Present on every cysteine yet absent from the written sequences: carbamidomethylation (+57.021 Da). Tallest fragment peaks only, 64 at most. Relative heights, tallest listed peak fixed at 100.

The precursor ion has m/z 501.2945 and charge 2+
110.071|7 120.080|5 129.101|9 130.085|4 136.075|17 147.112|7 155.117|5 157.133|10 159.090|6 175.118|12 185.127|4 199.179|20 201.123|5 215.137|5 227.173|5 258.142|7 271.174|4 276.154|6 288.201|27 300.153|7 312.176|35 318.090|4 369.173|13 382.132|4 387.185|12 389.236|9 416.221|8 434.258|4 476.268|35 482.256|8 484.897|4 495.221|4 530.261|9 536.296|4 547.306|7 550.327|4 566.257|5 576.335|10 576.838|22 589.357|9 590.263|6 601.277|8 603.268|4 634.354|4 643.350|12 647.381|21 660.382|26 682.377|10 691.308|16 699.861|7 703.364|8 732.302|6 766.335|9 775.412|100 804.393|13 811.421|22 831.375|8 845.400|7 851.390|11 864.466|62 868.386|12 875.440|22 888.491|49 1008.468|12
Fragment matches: {"147.112": "y1", "276.154": "y2", "389.236": "y3", "476.268": "y4", "589.357": "y5", "660.382": "y6", "775.412": "y7", "888.491": "y8", "227.173": "b2", "129.101": "y1-H2O", "130.085": "y1-NH3", "258.142": "y2-H2O", "199.179": "a2", "300.153": "internal LDA", "387.185": "internal DAIS"}
Ranked matches:
1. ILDAISLEK, probability 0.99
Modifications: none
Chemical formula: C45H80N10O15
Theoretical neutral mass: 1000.5805 Da
Explained intensity: 36%
From protein: Tetrahydrofolate dehydrogenase/cyclohydrolase (A6XGU7)
Location: 133-141
Observed mass: 1000.574 Da
Residues whose order the peaks leave open: none

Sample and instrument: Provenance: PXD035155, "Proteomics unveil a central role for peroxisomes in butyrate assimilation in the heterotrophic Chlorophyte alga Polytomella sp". Biological source: Polytomella sp. SAG 198.80. Recorded for this sample: strain: SAG 198.80; material: cells; medium: HAP medium with acetate (1 gC/L); time: exponential growth phase. Proteolysis: trypsin. What were the spectra measured on? Q Exactive HF.